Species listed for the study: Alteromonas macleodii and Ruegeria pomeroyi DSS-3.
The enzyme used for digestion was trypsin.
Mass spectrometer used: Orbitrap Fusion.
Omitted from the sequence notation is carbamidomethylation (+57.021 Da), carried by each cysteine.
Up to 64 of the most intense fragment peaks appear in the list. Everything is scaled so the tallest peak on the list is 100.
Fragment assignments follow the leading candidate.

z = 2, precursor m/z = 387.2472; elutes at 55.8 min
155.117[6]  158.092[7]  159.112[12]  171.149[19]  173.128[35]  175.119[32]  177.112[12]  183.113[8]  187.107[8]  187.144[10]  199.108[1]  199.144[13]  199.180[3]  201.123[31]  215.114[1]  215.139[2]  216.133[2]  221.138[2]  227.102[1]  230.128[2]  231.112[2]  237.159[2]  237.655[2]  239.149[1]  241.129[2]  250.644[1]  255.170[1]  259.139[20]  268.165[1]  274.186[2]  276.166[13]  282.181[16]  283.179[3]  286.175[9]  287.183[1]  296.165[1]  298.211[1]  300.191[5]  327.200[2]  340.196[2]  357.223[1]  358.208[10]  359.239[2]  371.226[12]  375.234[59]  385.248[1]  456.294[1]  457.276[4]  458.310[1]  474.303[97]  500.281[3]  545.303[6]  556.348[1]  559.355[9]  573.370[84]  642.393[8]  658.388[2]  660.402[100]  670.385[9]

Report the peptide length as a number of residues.
Residues: 7.

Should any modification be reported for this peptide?
No, nothing to report.

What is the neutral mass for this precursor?
Neutral mass = 2 × (m/z − 1.00728) = 772.480 Da.

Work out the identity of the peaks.
m/z 158.092: y1-NH3
m/z 159.112: int(SV-CO)
m/z 171.149: int(VV-CO)
m/z 173.128: a2
m/z 175.119: y1
m/z 183.113: b2-H2O
m/z 187.107: int(SV)
m/z 199.144: int(VV)
m/z 201.123: b2
m/z 237.655: y4 2+
m/z 259.139: y2-NH3
m/z 268.165: int(SVV-H2O)
m/z 276.166: y2
m/z 282.181: b3-H2O
m/z 286.175: int(SVV)
m/z 298.211: int(VVV)
m/z 300.191: b3
m/z 357.223: y3-H2O
m/z 358.208: y3-NH3
m/z 375.234: y3
m/z 456.294: y4-H2O
m/z 457.276: y4-NH3
m/z 474.303: y4
m/z 556.348: y5-NH3
m/z 573.370: y5
m/z 642.393: y6-H2O
m/z 660.402: y6

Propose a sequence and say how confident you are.
LSVVVTR
Conf.: near certain, 99%
Lower-ranked matches: none in contention

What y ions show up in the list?
y1, y2, y3, y4, y5 and y6.

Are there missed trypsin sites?
Count: 0.